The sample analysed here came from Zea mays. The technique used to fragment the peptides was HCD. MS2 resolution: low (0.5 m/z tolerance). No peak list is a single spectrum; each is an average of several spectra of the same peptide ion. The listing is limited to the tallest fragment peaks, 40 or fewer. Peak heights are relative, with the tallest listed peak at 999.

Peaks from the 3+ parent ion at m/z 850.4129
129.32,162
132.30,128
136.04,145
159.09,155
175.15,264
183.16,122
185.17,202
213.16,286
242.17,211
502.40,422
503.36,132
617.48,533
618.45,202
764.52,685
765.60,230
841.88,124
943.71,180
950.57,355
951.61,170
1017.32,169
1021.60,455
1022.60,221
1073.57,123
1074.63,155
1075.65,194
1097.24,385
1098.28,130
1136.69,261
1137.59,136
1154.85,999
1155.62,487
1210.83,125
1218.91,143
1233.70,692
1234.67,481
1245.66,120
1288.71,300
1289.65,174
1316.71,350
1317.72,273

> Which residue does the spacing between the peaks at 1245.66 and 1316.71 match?
Observed 71.05, residue mass 71.04, matched to alanine (A).

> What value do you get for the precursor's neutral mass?
2548.217 Da, obtained as 3 × (m/z − 1.00728).

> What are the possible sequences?
IQDC(+57.02)FGRPIASAPDAWFDVVER
Estimated probability: 99%
Runners-up: nothing close

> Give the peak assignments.
159.09: immonium W, 175.15: y(1), 242.17: b(2), 502.40: y(4), 503.36: y(4) isotope, 617.48: y(5), 618.45: y(5) isotope, 764.52: y(6), 765.60: y(6) isotope, 943.71: y(17)++, 950.57: y(7), 951.61: y(7) isotope, 1017.32: y(18)++, 1021.60: y(8), 1022.60: y(8) isotope, 1097.24: y(19)++, 1136.69: y(9), 1137.59: y(9) isotope, 1154.85: y(20)++, 1218.91: y(21)++, 1233.70: y(10), 1234.67: y(10) isotope, 1245.66: b(11), 1316.71: b(12), 1317.72: b(12) isotope

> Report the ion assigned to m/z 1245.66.
Ion: b(11). m/z: 1245.66. Corresponds to the first 11 residues (IQDCFGRPIAS), charge 1+.

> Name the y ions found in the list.
y1, y4, y5, y6, y7, y8, y9, y10, y17, y18, y19, y20 and y21.

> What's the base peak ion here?
The signal at m/z 1154.85 is annotated y(20)++: the last 20 residues (DCFGRPIASAPDAWFDVVER), charge 2+.

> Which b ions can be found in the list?
b2, b11 and b12.